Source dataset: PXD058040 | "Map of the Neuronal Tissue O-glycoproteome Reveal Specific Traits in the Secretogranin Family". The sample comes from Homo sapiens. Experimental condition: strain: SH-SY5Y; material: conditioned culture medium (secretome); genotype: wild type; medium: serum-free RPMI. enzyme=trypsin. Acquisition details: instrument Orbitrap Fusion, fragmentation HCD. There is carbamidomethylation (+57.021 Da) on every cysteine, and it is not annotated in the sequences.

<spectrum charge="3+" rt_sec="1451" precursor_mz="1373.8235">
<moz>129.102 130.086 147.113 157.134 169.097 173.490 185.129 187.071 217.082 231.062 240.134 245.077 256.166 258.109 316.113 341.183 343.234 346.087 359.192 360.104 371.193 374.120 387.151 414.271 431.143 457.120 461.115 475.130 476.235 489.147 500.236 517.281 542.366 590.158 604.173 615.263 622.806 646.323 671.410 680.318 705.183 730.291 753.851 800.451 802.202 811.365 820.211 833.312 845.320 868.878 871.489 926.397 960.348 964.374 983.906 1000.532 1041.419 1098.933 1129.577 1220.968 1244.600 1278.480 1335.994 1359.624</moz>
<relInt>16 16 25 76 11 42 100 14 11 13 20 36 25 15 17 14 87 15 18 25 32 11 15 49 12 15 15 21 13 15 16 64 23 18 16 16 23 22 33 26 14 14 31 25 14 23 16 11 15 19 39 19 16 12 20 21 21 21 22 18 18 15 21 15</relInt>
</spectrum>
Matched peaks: y1-H2O at 129.10 | y1-NH3 at 130.09 | y1 at 147.11 | a2 at 157.13 | int. AP at 169.10 | b2 at 185.13 | int. AD at 187.07 | int. DE-CO at 217.08 | int. DD at 231.06 | int. DE at 245.08 | b3 at 256.17 | int. AAD at 258.11 | int. ADE at 316.11 | y3 at 343.23 | int. DDD at 346.09 | int. DED at 360.10 | b4 at 371.19 | int. DEE at 374.12 | int. AADE at 387.15 | y4 at 414.27 | int. ADED at 431.14 | int. DDDD at 461.12 | int. DEDD at 475.13 | int. DDEE at 489.15 | b5 at 500.24 | y5 at 542.37 | b6 at 615.26 | y11 2+ at 622.81 | y6 at 671.41 | y12 2+ at 680.32 | b7 at 730.29 | y13 2+ at 753.85 | y7 at 800.45 | y14 2+ at 811.37 | b8 at 845.32 | y15 2+ at 868.88 | y8 at 871.49 | y16 2+ at 926.40 | b9 at 960.35 | y17 2+ at 983.91 | y9 at 1000.53 | y18 2+ at 1041.42 | y19 2+ at 1098.93 | y10 at 1129.58 | y21 2+ at 1220.97 | y11 at 1244.60 | y22 2+ at 1278.48 | y23 2+ at 1335.99 | y12 at 1359.62
Rank 1: LAADEDDDDDDEEDDDEDDDDDDFDDEEAEEKAPVK picked at isotope +1
Confidence: 90%
Alternative assignments: none in contention
Backbone bonds with an ion: 29 of 35 | Observed mass: 4118.449 Da (M+1 peak) | Residues the ladder does not order: L1-A2, D10-E13, D16-E17, P34-V35